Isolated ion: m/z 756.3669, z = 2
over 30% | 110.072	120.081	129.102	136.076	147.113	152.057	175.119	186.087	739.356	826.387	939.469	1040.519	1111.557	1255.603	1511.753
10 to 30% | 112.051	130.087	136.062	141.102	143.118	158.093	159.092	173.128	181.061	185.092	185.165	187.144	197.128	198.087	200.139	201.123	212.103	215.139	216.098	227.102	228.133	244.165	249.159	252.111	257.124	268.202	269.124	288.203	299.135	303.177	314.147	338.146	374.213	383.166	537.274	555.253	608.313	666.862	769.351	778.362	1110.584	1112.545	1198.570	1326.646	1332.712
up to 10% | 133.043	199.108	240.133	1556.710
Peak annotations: y1+ at 175.119; y3+ at 303.177; y4+ at 374.213; y5+ at 537.274; y6+ at 608.313; y7+ at 739.356; y8+ at 826.387; y9+ at 939.469; y10+ at 1040.519; y11+ at 1111.557; y13+ at 1255.603; y14+ at 1326.646; b2+ at 186.087; b3+ at 257.124; b4+ at 314.147; b5-H2O+ at 383.166; b7-H2O+ at 555.253; a2+ at 158.093; internal LS-CO at 173.128; internal TL-CO at 187.144; internal TL-H2O at 197.128; internal AGS-H2O at 198.087; internal LS at 201.123; internal TL at 215.139; internal AGS at 216.098; Imm-Y at 136.076
Sequences that fit:
- (cam)-AGAGSATLSMAYAGAR 70%
Precursor neutral mass: 1510.719 Da

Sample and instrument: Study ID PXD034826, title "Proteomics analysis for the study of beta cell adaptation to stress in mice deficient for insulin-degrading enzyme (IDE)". The origin of the sample is Mus musculus. Recorded for this sample: strain: NOD; material: pancreatic islets. Proteins were proteolysed with trypsin. What were the spectra measured on? timsTOF. These are deconvoluted peaks, so an ion of higher charge, the precursor included, can appear at its 1+ m/z.